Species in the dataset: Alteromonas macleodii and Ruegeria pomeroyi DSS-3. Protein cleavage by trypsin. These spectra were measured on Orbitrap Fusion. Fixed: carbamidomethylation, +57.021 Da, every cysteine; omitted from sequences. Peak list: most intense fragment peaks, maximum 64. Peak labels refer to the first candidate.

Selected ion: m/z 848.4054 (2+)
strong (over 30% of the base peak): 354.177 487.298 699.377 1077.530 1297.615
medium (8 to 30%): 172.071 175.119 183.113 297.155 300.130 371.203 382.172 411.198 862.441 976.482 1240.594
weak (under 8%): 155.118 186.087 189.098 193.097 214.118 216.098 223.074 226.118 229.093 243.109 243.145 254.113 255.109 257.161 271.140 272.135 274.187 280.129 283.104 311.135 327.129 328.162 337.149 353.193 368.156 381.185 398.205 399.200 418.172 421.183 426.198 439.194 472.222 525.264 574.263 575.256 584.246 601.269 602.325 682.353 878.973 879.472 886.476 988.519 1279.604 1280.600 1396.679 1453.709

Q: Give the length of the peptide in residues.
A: A total of 16 residues.

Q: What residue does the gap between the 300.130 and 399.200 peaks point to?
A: It works out to 99.070, which fits valine (V) (residue mass 99.068).

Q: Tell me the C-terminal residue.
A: Arginine [R].

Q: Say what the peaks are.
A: y1 +R 175.119, y2 +V 274.187, y4 +NV 487.298, y5 +D 602.325, y6 +P 699.377, y7 +Y 862.441, y8 +N 976.482, y9 +T 1077.530, y10 +Y 1240.594, y11 +G 1297.615, y12 +V 1396.679, y13 +G 1453.709, b3 +GAN 243.109, b4 +G 300.130, b5 +V 399.200, y2-NH3 257.161, y6-NH3 682.353, y11-H2O 1279.604, y11-NH3 1280.600, b4-NH3 283.104, b5-H2O 381.185, b5-NH3 382.172, b6-NH3 439.194, b7-H2O 601.269, a4 272.135, a5 371.203, int. NG 172.071, int. AN 186.087, int. NV 214.118, int. TN 216.098, int. NGV 271.140, int. PDN 327.129, int. NGVG 328.162, int. PDNV 426.198, int. PDNVV 525.264

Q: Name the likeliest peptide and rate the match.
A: GANGVGYTNYPDNVVR
How sure: 0.99

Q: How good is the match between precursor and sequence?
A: Calculated m/z 848.4079 implies an error of -2.9 ppm.

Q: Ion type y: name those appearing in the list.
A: y1, y2, y4, y5, y6, y7, y8, y9, y10, y11, y12 and y13.

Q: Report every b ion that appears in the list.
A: b3, b4 and b5.

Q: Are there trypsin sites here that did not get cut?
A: No missed sites.